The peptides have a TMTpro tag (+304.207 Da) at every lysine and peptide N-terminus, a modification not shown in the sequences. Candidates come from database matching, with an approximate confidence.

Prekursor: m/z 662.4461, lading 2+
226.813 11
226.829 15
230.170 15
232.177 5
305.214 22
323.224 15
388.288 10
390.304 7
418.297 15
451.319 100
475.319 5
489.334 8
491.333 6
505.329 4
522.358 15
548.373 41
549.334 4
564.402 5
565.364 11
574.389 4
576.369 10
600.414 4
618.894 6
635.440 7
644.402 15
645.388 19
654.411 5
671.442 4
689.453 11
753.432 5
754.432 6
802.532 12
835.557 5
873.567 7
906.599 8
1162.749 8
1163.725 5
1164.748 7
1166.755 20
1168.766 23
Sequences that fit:
1. LASILAK, probability 0.65
2. IASLLAK, probability 0.35
Peak assignments, assuming the first: cleaved tag (305.214) | a1 (390.304) | b1 (418.297) | y1 (451.319) | b2 (489.334) | y2-NH3 (505.329) | y2 (522.358) | a3 (548.373) | b3 (576.369) | y3 (635.440) | b4-H2O (671.442) | b4 (689.453) | b5 (802.532) | y5 (835.557) | b6 (873.567) | y6 (906.599)

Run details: Protein digestion was performed with trypsin. Which instrument? Orbitrap Fusion Lumos.